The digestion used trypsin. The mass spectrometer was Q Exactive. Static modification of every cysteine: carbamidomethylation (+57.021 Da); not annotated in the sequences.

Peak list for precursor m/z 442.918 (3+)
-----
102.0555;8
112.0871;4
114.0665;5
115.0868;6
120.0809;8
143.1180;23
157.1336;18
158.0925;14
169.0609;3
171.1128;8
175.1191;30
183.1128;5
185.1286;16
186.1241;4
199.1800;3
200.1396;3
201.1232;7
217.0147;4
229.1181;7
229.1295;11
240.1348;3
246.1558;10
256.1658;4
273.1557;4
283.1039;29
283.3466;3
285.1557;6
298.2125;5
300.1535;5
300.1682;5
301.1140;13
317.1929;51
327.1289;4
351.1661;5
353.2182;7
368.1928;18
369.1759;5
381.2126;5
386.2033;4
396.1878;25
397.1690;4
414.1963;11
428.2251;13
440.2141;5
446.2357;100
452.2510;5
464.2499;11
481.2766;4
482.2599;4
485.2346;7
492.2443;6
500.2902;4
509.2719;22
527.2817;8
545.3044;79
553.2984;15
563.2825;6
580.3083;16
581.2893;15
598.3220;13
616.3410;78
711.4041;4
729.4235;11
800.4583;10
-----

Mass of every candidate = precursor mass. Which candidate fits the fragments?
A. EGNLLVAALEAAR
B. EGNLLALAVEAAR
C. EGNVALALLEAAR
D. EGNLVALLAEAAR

Answer: B (EGNLLALAVEAAR).

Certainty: confident
Fragment assignments: {"102.06": "a1", "112.09": "imm. R-17", "143.12": "int AV-28", "157.13": "int LA-28", "158.09": "y1-17", "169.06": "b2-18", "171.11": "int AV", "175.12": "y1", "185.13": "int LA", "201.12": "int VE-28", "229.12": "int VE", "229.13": "y2-17", "246.16": "y2", "256.17": "int ALA", "273.16": "y5^2", "283.10": "b3-18", "285.16": "int GNL", "298.21": "int LLA", "300.15": "int AVE", "300.17": "y3-17", "301.11": "b3", "317.19": "y3", "386.20": "a4", "396.19": "b4-18", "397.17": "b4-17", "414.20": "b4", "428.23": "y4-18", "446.24": "y4", "509.27": "b5-18", "527.28": "b5", "545.30": "y5", "580.31": "b6-18", "581.29": "b6-17", "598.32": "b6", "616.34": "y6", "711.40": "b7", "729.42": "y7", "800.46": "y8"}